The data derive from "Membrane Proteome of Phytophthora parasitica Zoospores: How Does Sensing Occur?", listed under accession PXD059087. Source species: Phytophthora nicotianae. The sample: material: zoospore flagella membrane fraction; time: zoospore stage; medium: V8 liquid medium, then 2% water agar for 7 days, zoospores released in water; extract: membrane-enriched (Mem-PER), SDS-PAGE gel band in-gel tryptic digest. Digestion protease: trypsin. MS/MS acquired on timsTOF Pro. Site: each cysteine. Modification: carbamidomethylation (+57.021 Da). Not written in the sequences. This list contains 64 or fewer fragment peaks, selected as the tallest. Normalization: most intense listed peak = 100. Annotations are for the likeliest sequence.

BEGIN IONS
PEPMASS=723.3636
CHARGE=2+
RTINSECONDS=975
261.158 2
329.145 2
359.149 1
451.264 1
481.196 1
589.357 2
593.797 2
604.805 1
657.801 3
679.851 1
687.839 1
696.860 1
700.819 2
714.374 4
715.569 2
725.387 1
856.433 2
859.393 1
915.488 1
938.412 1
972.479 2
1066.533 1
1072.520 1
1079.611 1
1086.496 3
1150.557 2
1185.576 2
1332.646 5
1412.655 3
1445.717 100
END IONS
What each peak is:
y7 856.43
y9 +DD 1086.50
y10 +V 1185.58
y11 +F 1332.65
b2 +LF 261.16
precursor 1445.72
Peptide call: LFVDDKTTYDTK
Match confidence: 90%
Modifications: none
Theoretical neutral mass: 1444.7086 Da
Error: +2.8 ppm
Share of listed intensity explained: 74%
Measured neutral mass: 1444.713 Da
Order not fixed by the main ion series: K6-K12